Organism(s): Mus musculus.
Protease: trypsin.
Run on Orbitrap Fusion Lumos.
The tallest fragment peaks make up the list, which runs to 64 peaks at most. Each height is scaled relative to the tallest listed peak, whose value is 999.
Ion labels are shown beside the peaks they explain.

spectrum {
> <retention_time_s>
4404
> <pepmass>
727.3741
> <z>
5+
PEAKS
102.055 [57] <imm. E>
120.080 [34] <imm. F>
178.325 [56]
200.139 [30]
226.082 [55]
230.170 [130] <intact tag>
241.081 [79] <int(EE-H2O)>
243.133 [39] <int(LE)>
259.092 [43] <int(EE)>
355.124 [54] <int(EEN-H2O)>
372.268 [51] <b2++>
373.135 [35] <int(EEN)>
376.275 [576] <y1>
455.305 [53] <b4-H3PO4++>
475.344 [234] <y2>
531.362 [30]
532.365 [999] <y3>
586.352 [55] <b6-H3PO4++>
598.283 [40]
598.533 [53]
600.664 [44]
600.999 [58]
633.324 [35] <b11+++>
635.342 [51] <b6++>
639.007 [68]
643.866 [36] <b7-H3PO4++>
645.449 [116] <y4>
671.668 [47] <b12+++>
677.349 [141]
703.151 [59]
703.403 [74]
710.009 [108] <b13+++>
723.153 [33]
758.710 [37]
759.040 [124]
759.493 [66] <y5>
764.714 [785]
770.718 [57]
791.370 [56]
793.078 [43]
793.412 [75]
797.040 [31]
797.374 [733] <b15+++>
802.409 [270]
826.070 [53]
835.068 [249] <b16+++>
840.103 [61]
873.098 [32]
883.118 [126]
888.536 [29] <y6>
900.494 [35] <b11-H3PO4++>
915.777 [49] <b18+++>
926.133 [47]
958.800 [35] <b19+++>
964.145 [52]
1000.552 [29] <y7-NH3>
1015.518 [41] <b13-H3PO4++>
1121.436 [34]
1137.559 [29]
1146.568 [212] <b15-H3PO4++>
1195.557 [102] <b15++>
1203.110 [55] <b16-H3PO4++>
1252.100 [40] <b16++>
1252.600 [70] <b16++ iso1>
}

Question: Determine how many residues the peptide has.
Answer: Peptide length = 24 residues.

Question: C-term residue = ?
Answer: K, that is, lysine.

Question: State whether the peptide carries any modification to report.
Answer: Yes (a TMT 6/10/11-plex tag on the N-terminus, a TMT 6/10/11-plex tag on K1, phosphorylation on S4 and a TMT 6/10/11-plex tag on K24).

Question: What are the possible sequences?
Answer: (tmt)-K(tmt)RPS(ph)FDDRLEDDDFDLIEENLGVK(tmt)
How sure: 99%

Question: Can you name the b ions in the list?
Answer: b2, b6, b11, b12, b13, b15, b16, b18 and b19.

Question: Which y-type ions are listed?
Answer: y1, y2, y3, y4, y5 and y6.